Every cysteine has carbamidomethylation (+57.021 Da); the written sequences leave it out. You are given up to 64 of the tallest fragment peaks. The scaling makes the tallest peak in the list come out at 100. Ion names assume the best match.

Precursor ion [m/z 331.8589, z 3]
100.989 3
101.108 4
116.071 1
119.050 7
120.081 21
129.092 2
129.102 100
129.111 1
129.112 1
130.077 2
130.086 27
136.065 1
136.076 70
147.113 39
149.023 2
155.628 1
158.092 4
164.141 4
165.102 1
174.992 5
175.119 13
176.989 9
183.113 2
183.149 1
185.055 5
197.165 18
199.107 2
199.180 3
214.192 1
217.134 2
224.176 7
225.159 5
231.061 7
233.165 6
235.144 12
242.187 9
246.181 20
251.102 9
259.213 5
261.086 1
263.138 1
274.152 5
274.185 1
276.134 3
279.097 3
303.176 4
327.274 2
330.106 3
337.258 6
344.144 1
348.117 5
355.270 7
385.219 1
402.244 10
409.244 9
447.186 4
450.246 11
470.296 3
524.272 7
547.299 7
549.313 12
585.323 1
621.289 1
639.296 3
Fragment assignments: none
Shortlist: unidentified
Observed mass: 992.555 Da

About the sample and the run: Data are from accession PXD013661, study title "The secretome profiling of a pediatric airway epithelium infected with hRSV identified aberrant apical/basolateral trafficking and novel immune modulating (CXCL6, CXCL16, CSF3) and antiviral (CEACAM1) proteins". organism=Homo sapiens. Secretome of well-differentiated pediatric bronchial epithelial cultures was profiled after hRSV infection or mock infection. Apical and basolateral secretions were collected at 96 hours post-infection from cultures of three donors and compared by label-free proteomics. Sample conditions: material: well-differentiated pediatric bronchial epithelial cell culture secretome; time: 96 hours post-infection. Proteins were subjected to digestion with trypsin. For these measurements the instrument was Q Exactive and fragmentation was done by HCD.